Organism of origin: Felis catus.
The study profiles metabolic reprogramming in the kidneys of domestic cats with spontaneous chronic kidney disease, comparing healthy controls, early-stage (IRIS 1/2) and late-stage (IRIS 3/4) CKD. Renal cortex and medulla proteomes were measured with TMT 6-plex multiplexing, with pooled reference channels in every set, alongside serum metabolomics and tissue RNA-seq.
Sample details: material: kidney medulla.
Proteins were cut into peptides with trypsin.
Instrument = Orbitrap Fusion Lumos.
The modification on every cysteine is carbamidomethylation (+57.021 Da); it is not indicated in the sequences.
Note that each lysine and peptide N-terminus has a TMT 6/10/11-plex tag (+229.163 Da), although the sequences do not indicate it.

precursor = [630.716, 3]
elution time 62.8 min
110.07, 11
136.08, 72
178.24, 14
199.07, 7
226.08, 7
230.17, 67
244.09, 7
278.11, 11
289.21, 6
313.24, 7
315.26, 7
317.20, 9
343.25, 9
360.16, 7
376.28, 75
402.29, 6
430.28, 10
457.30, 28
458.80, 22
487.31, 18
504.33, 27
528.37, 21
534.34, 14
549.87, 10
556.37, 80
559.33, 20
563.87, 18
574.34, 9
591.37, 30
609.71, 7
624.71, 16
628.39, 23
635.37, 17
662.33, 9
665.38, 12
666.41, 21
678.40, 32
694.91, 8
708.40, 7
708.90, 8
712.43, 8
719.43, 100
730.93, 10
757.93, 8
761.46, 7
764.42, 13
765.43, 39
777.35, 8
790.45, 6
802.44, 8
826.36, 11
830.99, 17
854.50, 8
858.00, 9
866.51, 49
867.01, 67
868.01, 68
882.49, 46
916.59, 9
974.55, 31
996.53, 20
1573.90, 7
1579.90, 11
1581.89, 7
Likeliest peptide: SLEKPLECVK (near certain, 99%)
Monoisotopic mass: 1889.1265 Da; Intensity explained: 29%; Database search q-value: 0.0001; Protein's organism: Felis catus; Stretches of unproven order: P5-L6
Labelled peaks:
y1: 376.28
tag ion: 230.17
y6: 974.55
b7²⁺: 628.39
b4²⁺: 458.80
y7²⁺: 666.41
b3: 559.33
b6²⁺: 563.87
y3: 635.37
precursor-H2O³⁺: 624.71
y4: 764.42
y8²⁺: 730.93
b2: 430.28
b1: 317.20
b4: 916.59
b9²⁺: 757.93
b8²⁺ iso1: 708.90
b8²⁺: 708.40
a2: 402.29
a1: 289.21
Probable co-eluting peptide: INVYYNESSSQK [z=3] - b2 457.30, y2 504.33, b3 556.37, y3 591.37, y4 678.40, b4 719.43, y5 765.43, b5 882.49, b6 996.53